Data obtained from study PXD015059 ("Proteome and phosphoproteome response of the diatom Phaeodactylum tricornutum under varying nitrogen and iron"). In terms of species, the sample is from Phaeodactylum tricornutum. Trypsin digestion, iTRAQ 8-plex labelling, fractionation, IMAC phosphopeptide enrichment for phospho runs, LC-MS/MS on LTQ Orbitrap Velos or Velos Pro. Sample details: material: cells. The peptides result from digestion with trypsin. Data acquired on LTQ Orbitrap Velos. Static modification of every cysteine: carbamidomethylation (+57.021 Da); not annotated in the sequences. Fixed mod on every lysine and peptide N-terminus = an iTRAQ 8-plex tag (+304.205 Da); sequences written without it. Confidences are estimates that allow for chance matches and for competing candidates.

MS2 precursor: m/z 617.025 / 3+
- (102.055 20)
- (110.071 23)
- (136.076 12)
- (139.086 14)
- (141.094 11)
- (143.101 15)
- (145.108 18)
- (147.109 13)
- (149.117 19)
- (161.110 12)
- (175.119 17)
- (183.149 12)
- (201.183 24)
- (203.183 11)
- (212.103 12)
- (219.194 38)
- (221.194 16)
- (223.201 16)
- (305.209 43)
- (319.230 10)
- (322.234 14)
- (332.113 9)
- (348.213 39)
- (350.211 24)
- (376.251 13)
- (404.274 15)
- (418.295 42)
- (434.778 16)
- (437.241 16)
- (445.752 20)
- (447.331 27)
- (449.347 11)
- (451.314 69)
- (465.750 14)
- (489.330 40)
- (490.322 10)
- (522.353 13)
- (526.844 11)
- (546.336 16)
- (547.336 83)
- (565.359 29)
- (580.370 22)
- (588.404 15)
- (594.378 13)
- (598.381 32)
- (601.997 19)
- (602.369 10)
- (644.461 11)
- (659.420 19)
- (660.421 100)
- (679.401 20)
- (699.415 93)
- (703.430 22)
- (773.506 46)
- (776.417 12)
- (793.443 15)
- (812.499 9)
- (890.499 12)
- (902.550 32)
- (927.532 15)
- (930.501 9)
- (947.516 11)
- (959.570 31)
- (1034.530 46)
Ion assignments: 451.314 [y1 +K], 565.359 [y2 +N], 679.401 [y3 +N], 793.443 [y4 +N], 890.499 [y5 +P], 445.752 [y5++], 947.516 [y6 +G], 418.295 [b1 +I], 547.336 [b2 +E], 660.421 [b3 +L], 773.506 [b4 +L], 902.550 [b5 +Q(+0.98)], 959.570 [b6 +G], 776.417 [y4-NH3], 437.241 [y5-NH3++], 930.501 [y6-NH3], 465.750 [y6-NH3++], 102.055 [Imm-E], 305.209 [cleaved tag]
First choice: IELLQ(+0.98)GPNNNK (prob. 99%)
PTMs: deamidation on Q5
Bond coverage: 10 of 10
Order not shown by the fragments: none